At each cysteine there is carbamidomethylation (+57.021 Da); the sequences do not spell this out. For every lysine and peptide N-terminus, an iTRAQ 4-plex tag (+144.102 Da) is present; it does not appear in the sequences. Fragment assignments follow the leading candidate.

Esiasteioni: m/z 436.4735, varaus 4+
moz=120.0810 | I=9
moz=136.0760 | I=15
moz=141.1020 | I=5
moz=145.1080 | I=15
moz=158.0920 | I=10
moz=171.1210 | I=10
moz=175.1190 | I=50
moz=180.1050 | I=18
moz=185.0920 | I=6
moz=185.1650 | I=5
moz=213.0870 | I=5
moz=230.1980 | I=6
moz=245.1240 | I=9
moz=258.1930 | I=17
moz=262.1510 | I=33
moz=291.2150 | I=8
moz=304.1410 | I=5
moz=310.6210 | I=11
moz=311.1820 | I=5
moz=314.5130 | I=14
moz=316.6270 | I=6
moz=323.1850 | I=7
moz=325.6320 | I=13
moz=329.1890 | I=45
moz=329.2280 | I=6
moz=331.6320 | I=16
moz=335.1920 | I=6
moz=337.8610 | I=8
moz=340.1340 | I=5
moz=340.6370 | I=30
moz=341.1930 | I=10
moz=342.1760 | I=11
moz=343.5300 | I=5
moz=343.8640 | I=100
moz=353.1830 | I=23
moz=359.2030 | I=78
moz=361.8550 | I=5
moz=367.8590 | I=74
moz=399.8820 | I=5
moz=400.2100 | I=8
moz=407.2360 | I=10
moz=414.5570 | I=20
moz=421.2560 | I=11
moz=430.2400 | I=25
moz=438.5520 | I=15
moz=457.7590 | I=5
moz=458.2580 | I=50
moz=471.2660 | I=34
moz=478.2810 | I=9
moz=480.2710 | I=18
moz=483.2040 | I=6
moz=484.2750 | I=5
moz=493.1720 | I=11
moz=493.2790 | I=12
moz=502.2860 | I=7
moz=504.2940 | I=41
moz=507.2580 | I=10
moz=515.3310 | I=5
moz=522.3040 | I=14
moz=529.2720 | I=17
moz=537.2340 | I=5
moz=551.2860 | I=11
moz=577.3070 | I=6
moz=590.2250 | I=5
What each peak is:
175.1190,y1
262.1510,y2
359.2030,y3
180.1050,y3^2
430.2400,y4
258.1930,b1
421.2560,b2
522.3040,b3
158.0920,y1-17
245.1240,y2-17
341.1930,y3-18
342.1760,y3-17
504.2940,b3-18
230.1980,a1
136.0760,immonium Y
145.1080,cleaved tag
Shortlist:
- LYTLVLTDPDAPSR with a calcium ion in place of two protons (+37.947 Da); the site is not settled | 90%
Source protein: Phosphatidylethanolamine-binding protein 1 (Pebp1, P70296)

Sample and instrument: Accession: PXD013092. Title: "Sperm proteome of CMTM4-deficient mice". The sample was prepared from Mus musculus. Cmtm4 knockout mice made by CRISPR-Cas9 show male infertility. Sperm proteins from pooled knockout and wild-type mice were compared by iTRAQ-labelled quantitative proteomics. Proteins were proteolysed with trypsin. MS used: Q Exactive.